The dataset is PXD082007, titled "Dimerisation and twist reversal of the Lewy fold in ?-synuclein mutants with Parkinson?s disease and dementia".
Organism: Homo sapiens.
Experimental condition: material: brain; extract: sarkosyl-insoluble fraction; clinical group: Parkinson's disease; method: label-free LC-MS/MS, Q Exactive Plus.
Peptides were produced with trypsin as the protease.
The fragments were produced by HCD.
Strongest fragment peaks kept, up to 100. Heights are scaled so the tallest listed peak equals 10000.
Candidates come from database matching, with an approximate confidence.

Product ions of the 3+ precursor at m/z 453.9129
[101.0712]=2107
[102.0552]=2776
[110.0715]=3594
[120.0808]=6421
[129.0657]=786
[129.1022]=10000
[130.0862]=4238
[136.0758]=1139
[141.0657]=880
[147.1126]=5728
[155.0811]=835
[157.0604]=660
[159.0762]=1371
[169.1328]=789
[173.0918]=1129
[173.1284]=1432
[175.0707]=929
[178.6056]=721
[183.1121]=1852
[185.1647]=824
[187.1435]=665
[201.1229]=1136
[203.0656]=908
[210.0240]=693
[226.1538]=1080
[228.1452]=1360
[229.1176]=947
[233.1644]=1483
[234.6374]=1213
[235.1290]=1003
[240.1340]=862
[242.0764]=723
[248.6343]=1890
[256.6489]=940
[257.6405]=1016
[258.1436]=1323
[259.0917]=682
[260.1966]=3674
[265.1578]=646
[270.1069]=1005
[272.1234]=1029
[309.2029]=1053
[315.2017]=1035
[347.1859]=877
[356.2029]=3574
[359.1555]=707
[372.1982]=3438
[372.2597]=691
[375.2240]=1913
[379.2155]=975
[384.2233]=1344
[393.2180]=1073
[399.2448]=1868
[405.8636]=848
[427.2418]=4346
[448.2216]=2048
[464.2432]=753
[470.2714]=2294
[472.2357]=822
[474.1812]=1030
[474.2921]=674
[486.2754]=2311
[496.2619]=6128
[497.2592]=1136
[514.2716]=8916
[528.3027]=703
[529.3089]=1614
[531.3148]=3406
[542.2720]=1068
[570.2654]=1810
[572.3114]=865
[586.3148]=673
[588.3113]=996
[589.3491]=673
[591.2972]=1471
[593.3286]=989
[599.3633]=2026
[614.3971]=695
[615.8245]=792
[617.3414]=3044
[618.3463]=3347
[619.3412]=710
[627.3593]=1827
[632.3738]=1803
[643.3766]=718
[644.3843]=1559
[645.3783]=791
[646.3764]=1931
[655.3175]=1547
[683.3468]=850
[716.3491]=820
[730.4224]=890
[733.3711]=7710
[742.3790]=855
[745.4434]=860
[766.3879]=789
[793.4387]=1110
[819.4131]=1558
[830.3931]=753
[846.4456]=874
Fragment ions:
  129.1022 y1-H2O
  514.2716 b5
  733.3711 y7
  496.2619 b5-H2O
  147.1126 y1
  427.2418 b4
  130.0862 y1-NH3
  260.1966 y2
  356.2029 b3
  531.3148 y5
  618.3463 y6
  486.2754 a5
  101.0712 Q immonium
  599.3633 a6
  375.2240 y3
  248.6343 b5-H2O^2+
  399.2448 a4
  627.3593 b6
  228.1452 b2
  272.1234 int(GVD)
  257.6405 b5^2+
  742.3790 b7
  716.3491 y7-NH3
  178.6056 b3^2+
  359.1555 int(N[+0.9840]SGV)
  474.2921 y4
Top hit: RAQASLN[+0.9840]SGVDLK - confident
Error: +1.1 ppm
Share of listed intensity explained: 47%
Bonds covered: 11 of 12
Species: Homo sapiens
Precursor neutral mass: 1358.717 Da
Order not fixed by the main ion series: R1-A2